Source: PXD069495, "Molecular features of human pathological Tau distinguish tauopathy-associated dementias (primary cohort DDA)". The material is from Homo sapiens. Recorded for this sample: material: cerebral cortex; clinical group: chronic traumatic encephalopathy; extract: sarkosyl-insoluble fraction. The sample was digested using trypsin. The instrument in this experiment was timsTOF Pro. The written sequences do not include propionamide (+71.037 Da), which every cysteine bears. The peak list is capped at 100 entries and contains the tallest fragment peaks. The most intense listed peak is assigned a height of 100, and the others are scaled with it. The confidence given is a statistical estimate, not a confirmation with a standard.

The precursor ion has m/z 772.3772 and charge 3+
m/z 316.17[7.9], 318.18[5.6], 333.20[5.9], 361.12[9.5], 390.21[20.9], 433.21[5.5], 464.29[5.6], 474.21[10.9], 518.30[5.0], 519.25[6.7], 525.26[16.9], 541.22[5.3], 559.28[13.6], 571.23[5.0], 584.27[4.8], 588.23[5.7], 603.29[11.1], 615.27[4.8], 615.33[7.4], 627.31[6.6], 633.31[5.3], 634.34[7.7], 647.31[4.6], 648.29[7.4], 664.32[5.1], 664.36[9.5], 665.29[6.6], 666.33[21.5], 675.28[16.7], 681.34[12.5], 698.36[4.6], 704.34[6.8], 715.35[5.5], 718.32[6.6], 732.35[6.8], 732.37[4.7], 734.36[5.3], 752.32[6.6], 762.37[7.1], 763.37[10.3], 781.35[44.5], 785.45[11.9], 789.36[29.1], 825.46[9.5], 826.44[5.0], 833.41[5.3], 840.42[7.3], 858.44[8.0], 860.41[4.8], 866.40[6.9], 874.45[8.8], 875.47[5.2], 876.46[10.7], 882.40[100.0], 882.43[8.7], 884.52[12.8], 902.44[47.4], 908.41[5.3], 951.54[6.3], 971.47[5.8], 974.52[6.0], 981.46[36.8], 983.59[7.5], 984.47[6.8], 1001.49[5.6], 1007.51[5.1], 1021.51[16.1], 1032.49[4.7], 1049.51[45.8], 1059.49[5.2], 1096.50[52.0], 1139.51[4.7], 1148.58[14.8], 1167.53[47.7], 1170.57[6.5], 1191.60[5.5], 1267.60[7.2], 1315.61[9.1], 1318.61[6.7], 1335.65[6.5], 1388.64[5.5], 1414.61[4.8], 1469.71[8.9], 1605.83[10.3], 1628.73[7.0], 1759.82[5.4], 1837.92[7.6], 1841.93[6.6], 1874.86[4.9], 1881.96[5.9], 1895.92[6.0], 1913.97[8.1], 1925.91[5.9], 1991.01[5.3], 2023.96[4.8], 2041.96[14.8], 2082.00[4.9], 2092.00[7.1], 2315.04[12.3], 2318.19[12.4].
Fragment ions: y2+ +WK 333.20, y3+ +G 390.21, y4+ +E 519.25, y5+ +F 666.33, y6+ +D 781.35, y7+ +T 882.40, y8+ +V 981.46, y9+ +D 1096.50, y10+ +A 1167.53, y10++ 584.27, b3+ +ALM 316.17, b5+ +LC 603.29, b6+ +E 732.35, b7+ +G 789.36, b8+ +L 902.44, b9+ +F 1049.51, b10+ +V 1148.58, b17+ 1925.91, internal GLF 318.18, internal CEG 361.12, internal FVAD 433.21
Putative peptide: ALMLCEGLFVADVTDFEGWK
Confidence in the match: almost certain, 99%
Modified residues: only the fixed ones | Calculated mass: 2314.1014 Da | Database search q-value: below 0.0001 | Protein match: Galectin-3-binding protein (LGALS3BP, Q08380) | Protein positions: 522-541 | Organism: Homo sapiens | Measured neutral mass: 2314.110 Da | Residues the ladder does not order: A1-M3, L4-C5, W19-K20